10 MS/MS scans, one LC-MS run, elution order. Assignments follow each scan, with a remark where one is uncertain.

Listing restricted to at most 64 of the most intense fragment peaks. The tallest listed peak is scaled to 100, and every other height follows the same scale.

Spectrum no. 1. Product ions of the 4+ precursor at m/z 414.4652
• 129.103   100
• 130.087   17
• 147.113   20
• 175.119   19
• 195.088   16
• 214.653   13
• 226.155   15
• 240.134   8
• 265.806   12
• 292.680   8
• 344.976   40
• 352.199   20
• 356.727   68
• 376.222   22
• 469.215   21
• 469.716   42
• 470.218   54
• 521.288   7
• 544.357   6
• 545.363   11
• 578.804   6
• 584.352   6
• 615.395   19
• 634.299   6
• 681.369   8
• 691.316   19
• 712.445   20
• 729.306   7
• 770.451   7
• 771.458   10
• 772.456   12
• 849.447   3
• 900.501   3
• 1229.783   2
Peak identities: 147.113: y1, 615.395: y5, 712.445: y6, 356.727: y6^2+, 521.288: y9^2+, 578.804: y10^2+, 729.306: b7, 129.103: y1-H2O, 130.087: y1-NH3, 352.199: b4-H2O
Top hit: KGPSEDDVDPPKSRK
Est. probability: 90%
Alternatives: none

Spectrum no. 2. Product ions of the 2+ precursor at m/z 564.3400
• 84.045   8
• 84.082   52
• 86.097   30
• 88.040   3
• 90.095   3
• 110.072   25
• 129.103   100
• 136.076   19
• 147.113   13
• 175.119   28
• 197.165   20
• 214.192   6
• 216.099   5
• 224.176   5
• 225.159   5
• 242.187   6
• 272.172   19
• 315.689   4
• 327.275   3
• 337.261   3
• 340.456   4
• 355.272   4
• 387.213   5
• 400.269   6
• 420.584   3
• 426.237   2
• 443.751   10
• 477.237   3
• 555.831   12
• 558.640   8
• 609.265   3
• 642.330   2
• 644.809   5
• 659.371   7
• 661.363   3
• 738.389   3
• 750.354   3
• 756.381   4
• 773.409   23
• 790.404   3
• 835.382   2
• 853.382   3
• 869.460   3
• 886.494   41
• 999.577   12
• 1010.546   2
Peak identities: 175.119: y1, 272.172: y2, 400.269: y3, 659.371: y5, 773.409: y6, 387.213: y6^2+, 886.494: y7, 443.751: y7^2+, 999.577: y8, 242.187: b2, 355.272: b3, 756.381: y6-NH3, 869.460: y7-NH3, 224.176: b2-H2O, 225.159: b2-NH3, 337.261: b3-H2O, 214.192: a2, 327.275: a3, 555.831: prec-NH3^2+, 84.045: imm. Q-NH3, 84.082: imm. K-NH3, 86.097: imm. L/I
Top hit: KIINQMKPR
Est. probability: 99%
Alternatives: none

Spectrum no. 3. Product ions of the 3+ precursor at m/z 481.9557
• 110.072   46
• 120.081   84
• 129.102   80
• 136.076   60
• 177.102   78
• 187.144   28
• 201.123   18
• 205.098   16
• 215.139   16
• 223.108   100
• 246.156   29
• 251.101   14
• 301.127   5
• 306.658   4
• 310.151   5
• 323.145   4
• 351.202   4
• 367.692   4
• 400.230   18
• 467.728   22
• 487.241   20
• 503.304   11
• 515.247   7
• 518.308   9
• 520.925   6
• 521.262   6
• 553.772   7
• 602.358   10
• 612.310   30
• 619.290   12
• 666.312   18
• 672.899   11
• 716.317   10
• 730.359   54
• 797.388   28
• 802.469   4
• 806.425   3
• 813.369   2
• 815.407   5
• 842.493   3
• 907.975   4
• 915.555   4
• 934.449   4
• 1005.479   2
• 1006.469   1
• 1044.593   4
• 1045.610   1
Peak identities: 602.358: y5, 802.469: y7, 915.555: y8, 1044.593: y9, 672.899: y12^2+, 201.123: b2, 842.493: b8, 129.102: y1-H2O
Top hit: VTAKELSLVNKNK
Est. probability: 90%
Alternatives: none

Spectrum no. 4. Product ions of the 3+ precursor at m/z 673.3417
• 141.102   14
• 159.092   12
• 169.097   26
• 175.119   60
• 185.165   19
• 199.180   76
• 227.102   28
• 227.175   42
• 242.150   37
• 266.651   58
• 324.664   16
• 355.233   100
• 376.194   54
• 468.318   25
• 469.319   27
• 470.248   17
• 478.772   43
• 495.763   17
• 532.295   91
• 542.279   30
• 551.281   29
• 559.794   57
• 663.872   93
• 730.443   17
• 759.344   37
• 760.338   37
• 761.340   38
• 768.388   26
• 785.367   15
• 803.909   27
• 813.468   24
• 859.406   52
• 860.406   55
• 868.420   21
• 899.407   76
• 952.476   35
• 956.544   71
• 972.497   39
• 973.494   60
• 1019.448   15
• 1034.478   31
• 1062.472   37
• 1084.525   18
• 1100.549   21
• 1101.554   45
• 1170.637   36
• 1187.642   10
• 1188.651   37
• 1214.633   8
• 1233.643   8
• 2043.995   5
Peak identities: 730.443: y6, 956.544: y8, 478.772: y8^2+, 1233.643: y11, 470.248: b5, 785.367: b7, 899.407: b9, 1062.472: b10, 1034.478: a10, 159.092: imm. W
Top hit: RGQAGWEGGYPEIVKENK
Est. probability: 90%
Alternatives: none
Apparently also in the isolation window: LLQLVEDRGSGR/2 at m/z 671.88, with 175.119: y1, 227.175: b2, 355.233: b3, 376.194: y4, 468.318: b4, 532.295: y5

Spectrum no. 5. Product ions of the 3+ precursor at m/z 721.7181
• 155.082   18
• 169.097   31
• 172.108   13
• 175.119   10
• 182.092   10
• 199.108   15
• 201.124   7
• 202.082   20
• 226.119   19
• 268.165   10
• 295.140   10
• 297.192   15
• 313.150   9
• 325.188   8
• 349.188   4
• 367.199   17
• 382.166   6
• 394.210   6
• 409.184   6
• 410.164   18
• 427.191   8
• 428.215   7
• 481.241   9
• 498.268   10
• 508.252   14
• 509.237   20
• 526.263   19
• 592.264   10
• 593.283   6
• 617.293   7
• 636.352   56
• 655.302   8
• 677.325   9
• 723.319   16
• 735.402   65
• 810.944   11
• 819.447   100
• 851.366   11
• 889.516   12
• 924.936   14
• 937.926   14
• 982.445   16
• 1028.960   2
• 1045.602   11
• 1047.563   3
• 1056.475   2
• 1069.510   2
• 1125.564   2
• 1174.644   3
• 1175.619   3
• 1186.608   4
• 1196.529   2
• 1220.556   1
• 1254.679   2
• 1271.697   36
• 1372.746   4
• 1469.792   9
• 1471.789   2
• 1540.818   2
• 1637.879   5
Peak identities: 889.516: y8, 1045.602: y10, 1174.644: y11, 1271.697: y12, 636.352: y12^2+, 1372.746: y13, 1469.792: y14, 735.402: y14^2+, 1637.879: y16, 819.447: y16^2+, 202.082: b2, 427.191: b5, 526.263: b6, 1254.679: y12-NH3, 409.184: b5-H2O, 410.164: b5-NH3, 508.252: b6-H2O, 509.237: b6-NH3, 677.325: b8-NH3, 498.268: a6, 155.082: internal-GP, 169.097: internal-PA, 199.108: internal-PT, 226.119: internal-GPA, 268.165: internal-PAV, 313.150: internal-SGPA, 325.188: internal-GPAV, 367.199: internal-PAPT
Top hit: NSGPAVPAPTPEGVQAVNTTKK
Est. probability: 90%
Alternatives: none

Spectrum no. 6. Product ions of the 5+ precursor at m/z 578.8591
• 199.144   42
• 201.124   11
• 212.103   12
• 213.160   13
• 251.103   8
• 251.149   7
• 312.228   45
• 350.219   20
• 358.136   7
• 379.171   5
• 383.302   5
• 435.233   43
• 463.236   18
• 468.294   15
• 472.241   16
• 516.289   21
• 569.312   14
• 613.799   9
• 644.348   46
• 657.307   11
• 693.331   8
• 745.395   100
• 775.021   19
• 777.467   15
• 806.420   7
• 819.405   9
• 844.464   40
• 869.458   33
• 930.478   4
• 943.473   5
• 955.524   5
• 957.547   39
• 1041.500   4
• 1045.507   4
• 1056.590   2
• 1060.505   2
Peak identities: 869.458: y8, 435.233: y8^2+, 1041.500: y10, 613.799: y12^2+, 657.307: y13^2+, 819.405: y16^2+, 358.136: b3
Top hit: NDQDTWDYTNPNLSGQGDPGSNPNKR
Est. probability: 60%
Alternatives: none
Apparently also in the isolation window: VVLVTGAGGGLGR/2 at m/z 578.35, with 199.144: b2, 312.228: b3, 516.289: y6, 644.348: y8, 745.395: y9, 844.464: y10, 957.547: y11

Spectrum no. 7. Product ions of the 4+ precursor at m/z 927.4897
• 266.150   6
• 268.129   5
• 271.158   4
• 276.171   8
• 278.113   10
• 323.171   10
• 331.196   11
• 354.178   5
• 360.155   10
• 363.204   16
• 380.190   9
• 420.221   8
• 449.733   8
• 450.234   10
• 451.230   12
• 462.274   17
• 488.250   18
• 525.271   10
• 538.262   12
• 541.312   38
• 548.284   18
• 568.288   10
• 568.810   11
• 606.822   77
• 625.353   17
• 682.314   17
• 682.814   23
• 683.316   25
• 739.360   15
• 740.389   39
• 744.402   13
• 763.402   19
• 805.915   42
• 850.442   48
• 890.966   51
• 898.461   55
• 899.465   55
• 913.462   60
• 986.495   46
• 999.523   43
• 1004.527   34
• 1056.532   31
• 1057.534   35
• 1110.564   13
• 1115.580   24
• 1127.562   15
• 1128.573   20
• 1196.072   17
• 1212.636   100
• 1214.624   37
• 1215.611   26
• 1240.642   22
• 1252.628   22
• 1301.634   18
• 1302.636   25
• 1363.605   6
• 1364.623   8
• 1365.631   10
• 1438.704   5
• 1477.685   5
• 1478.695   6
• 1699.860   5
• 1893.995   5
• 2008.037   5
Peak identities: 276.171: y2, 541.312: y5, 271.158: y5^2+, 1115.580: y10, 1212.636: y11, 606.822: y11^2+, 744.402: y13^2+, 1699.860: y15, 850.442: y15^2+, 999.523: y18^2+, 568.810: b9^2+, 625.353: b10^2+, 740.389: b12^2+, 805.915: b13^2+, 890.966: b15^2+, 1893.995: b16, 2008.037: b17, 1004.527: b17^2+, 1110.564: b19^2+, 898.461: y16-H2O^2+, 266.150: internal-PPA, 360.155: internal-PDF, 488.250: internal-PDFK
Top hit: KLEEERHTLITEMVALNPDFKPPADYKPPATR
Est. probability: 90%
Alternatives: none
Apparently also in the isolation window: LPQWTHPNSMGNLSSAASPLDQNPSK/3 at m/z 926.45, with 331.196: y3, 1056.532: y10, 1127.562: y11, 1301.634: y13

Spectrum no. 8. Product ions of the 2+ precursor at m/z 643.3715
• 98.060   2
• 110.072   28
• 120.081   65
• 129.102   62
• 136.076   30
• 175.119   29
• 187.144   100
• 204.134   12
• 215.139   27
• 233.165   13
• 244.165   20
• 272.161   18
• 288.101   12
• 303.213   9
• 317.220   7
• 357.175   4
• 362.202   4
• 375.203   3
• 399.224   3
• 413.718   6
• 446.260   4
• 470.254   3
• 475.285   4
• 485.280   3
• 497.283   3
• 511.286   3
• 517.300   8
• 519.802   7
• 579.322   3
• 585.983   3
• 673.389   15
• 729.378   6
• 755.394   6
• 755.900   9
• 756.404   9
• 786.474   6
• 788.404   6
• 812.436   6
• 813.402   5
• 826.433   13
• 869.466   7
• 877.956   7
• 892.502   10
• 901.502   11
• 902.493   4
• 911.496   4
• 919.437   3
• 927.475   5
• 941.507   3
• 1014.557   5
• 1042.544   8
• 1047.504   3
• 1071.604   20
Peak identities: 204.134: y2, 317.220: y3, 446.260: y4, 517.300: y5, 673.389: y7, 786.474: y8, 901.502: y9, 1071.604: y11, 215.139: b2, 272.161: b3, 129.102: y1-H2O, 187.144: a2, 244.165: a3, 357.175: internal-GVAE, 399.224: internal-IGLD
Top hit: TIGLDIGVAEIGK
Est. probability: 99%
Alternatives: none
Apparently also in the isolation window: QRLNEFMAGFYVITNK/3 at m/z 644.33, with 362.202: y3, 475.285: y4, 788.404: b6, 941.507: y8, 1047.504: b9

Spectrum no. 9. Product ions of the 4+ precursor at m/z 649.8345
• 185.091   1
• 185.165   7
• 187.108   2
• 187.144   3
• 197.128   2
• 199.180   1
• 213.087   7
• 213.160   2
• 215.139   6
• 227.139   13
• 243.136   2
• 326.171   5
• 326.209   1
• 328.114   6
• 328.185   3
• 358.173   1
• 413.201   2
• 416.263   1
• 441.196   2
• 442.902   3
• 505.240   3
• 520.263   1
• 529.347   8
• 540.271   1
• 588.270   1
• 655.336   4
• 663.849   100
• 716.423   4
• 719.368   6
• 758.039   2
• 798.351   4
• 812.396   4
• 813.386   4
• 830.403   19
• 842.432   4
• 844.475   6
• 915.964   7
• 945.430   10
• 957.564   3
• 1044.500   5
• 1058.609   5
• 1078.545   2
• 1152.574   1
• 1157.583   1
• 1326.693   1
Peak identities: 416.263: y3, 529.347: y4, 1326.693: y10, 663.849: y10^2+, 442.902: y10^3+, 842.432: y13^2+, 915.964: y14^2+, 1078.545: y17^2+, 719.368: y17^3+, 227.139: b2, 326.209: b3, 655.336: y10-NH3^2+, 185.091: internal-DP-CO, 185.165: internal-LV-CO, 213.087: internal-DP, 213.160: internal-LV, 326.171: internal-PDI, 328.114: internal-DPD, 328.185: internal-LVD, 358.173: internal-NKD, 441.196: internal-DPDI, 505.240: internal-FNKD, 520.263: internal-PREH, 798.351: internal-PREHYD
Top hit: [Acetyl]-ALVDPDIFNKDPREHYDLLQR
Est. probability: 90%
Alternatives: none

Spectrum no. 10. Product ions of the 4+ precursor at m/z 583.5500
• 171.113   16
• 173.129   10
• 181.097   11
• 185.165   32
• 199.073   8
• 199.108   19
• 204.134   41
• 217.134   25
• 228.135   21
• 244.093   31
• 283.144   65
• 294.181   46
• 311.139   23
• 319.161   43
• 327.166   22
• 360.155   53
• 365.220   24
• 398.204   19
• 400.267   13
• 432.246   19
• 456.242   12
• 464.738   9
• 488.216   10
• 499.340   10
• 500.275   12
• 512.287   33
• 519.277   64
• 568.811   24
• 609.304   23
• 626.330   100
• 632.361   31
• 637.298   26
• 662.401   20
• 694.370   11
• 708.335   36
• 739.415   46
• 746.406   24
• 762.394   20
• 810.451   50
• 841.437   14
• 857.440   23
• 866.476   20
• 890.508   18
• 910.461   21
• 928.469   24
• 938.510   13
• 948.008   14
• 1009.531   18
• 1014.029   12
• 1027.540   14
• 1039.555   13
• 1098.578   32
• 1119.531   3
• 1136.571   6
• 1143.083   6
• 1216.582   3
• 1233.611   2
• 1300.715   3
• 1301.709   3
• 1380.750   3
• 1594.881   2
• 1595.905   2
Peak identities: 204.134: y2, 319.161: y3, 432.246: y4, 519.277: y5, 632.361: y6, 746.406: y7, 1233.611: y11, 694.370: b6, 841.437: b7, 928.469: b8, 464.738: b8^2+, 1027.540: b9, 1098.578: b10, 857.440: y8-NH3, 1119.531: y10-NH3, 1216.582: y11-NH3, 910.461: b8-H2O, 1009.531: b9-H2O, 360.155: internal-PFD, 488.216: internal-PFDQ
Top hit: IQIMHAFSVAPFDQNLSIDGK
Est. probability: 99%
Alternatives: none

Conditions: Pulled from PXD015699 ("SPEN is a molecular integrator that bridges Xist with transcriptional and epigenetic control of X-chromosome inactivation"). The biological source of the sample is Mus musculus. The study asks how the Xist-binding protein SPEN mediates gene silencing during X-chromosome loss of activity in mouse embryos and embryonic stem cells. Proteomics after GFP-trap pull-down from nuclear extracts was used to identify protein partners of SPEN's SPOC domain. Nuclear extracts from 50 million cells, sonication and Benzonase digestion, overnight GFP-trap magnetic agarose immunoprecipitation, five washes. Sample details: material: nuclear extract; extract: GFP-trap immunoprecipitate. The digesting enzyme was trypsin. Instrument used: Q Exactive HF-X. Fragmentation used: HCD.